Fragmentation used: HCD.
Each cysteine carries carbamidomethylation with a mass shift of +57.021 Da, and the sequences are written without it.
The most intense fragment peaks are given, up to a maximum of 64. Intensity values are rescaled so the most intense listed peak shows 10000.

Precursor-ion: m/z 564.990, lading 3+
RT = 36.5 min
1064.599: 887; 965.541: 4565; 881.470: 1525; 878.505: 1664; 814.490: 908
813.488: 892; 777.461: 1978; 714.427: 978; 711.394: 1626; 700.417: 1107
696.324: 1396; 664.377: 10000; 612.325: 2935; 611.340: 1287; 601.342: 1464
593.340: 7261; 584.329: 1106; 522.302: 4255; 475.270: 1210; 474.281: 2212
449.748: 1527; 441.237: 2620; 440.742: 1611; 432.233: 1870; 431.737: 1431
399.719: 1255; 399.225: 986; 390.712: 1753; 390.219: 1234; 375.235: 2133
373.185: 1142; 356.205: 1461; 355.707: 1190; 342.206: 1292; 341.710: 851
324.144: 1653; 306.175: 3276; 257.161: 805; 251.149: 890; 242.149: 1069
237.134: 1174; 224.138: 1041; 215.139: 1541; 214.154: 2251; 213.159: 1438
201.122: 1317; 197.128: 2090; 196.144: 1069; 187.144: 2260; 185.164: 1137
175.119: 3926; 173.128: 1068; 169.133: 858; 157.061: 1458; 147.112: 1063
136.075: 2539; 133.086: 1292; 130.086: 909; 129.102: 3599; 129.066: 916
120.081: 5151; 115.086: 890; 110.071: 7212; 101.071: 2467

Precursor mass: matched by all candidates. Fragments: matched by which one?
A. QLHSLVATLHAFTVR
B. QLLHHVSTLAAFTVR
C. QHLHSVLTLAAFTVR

(B)
How many b and y ions match? 5 for A, 11 for B and 8 for C.

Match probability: 99%
Explained peaks: {"y1+": 175.119, "y3+": 375.235, "y4+": 522.302, "y5+": 593.340, "y6+": 664.377, "y7+": 777.461, "y8+": 878.505, "y9+": 965.541, "y10+": 1064.599, "y11++": 601.342, "b2+": 242.149, "y2-NH3+": 257.161, "b2-H2O+": 224.138, "b4-H2O+": 474.281, "b4-NH3+": 475.270, "b5-H2O+": 611.340, "b5-NH3+": 612.325, "b5-H2O++": 306.175, "b6-NH3+": 711.394, "b6-H2O++": 355.707, "b7-H2O++": 399.225, "b7-NH3++": 399.719, "b8-H2O++": 449.748, "a1+": 101.071, "a2+": 214.154, "int(TV-CO)": 173.128, "int(TL-CO)": 187.144, "int(TL-H2O)": 197.128, "int(TV)": 201.122, "int(TL)": 215.139, "int(HV)": 237.134, "int(LH)": 251.149, "imm(H)": 110.071, "imm(F)": 120.081}